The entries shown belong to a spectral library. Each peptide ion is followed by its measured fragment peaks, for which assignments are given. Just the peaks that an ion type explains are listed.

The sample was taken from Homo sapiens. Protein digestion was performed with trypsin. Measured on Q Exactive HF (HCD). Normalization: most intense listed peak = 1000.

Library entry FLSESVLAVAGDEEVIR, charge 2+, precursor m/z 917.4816
171.112  47 (AV internal)
175.119  335 (y1)
183.113  59 (LS-H2O internal)
185.165  59 (VL-CO internal)
199.072  65 (SE-H2O internal)
201.124  91 (LS internal)
213.159  56 (VL internal)
217.081  150 (SE internal)
228.135  46 (VAG internal)
229.119  151 (EV internal)
233.165  340 (a2)
261.159  238 (b2)
282.181  79 (SVL-H2O internal)
286.104  162 (SES-H2O internal)
288.203  74 (y2)
300.191  48 (SVL internal)
304.113  110 (SES internal)
330.183  101 (b3-H2O)
348.190  113 (b3)
387.270  88 (y3)
459.222  71 (b4-H2O)
477.229  46 (b4)
546.255  56 (b5-H2O)
645.354  480 (y5)
760.375  75 (y6)
817.406  539 (y7)
888.442  898 (y8)
987.510  743 (y9)
1058.547  982 (y10)
1171.632  1000 (y11)
1270.697  218 (y12)
1357.732  244 (y13)
1486.781  89 (y14)
1573.814  230 (y15)
Probability: 99%

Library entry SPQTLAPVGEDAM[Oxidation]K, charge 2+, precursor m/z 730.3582
147.113  74 (y1)
157.097  304 (a2)
167.081  53 (b2-H2O)
169.134  94 (PV-CO internal)
185.092  276 (b2)
197.129  68 (PV internal)
198.123  49 (PQ-CO internal)
212.103  82 (QT-H2O internal)
226.118  383 (PQ internal)
230.114  69 (QT internal)
230.151  54 (y2-CH4SO)
294.147  104 (y2)
295.140  141 (b3-H2O)
301.187  59 (y3-CH4SO)
309.155  273 (PQT-H2O internal)
313.150  122 (b3)
325.187  67 (APVG internal)
327.167  187 (PQT internal)
365.184  130 (y3)
383.193  79 (PVGE internal)
396.185  371 (b4-H2O)
414.196  255 (b4)
416.213  95 (y4-CH4SO)
431.702  52 (y8^2+)
480.209  187 (y4)
498.217  237 (PVGED internal)
499.289  98 (a5)
509.271  204 (b5-H2O)
527.279  95 (b5)
569.256  170 (PVGEDA internal)
580.308  95 (b6-H2O)
598.322  64 (b6)
602.278  256 (y6-CH4SO)
666.276  242 (y6)
701.345  48 (y7-CH4SO)
798.398  1000 (y8-CH4SO)
844.383  75 (y8-H2O)
862.396  842 (y8)
869.436  515 (y9-CH4SO)
933.433  435 (y9)
982.521  190 (y10-CH4SO)
1046.509  136 (y10)
1083.569  242 (y11-CH4SO)
1147.560  99 (y11)
Probability: 99%

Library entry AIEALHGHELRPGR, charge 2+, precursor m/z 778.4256
157.109  222 (y1-H2O)
157.133  450 (a2)
175.119  408 (y1)
185.128  547 (b2)
243.134  97 (IE internal)
251.152  96 (LH internal)
312.168  109 (y3-NH3)
314.171  664 (b3)
329.193  797 (y3)
385.207  767 (b4)
521.271  234 (y9-NH3^2+)
529.781  515 (y9^2+)
581.359  113 (y5-NH3)
586.329  169 (y10^2+)
598.379  285 (y5)
607.358  223 (a6)
613.332  170 (y11-NH3^2+)
621.844  718 (y11^2+)
635.353  265 (b6)
677.367  122 (y12-H2O^2+)
686.366  257 (y12^2+)
692.374  201 (b7)
769.424  299 (prec-H2O^2+)
769.915  1000 (prec-NH3^2+)
829.439  107 (b8)
847.451  205 (y7-NH3)
864.486  144 (y7)
904.474  524 (y8-NH3)
921.502  440 (y8)
958.472  335 (b9)
1041.532  366 (y9-NH3)
1058.566  298 (y9)
1071.547  151 (b10)
1154.624  108 (y10-NH3)
1227.652  250 (b11)
Probability: 99%

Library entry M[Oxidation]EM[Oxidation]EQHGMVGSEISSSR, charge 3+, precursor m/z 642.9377
175.119  1000 (y1)
217.082  146 (SE internal)
249.092  208 (a2)
360.122  185 (b3-CH4SO)
436.213  605 (y4)
438.153  320 (b7^2+)
549.298  496 (y5)
765.370  339 (y7)
804.374  180 (y8-H2O)
822.393  913 (y8)
921.455  411 (y9)
1052.501  198 (y10)
1109.517  425 (y11)
Probability: 98%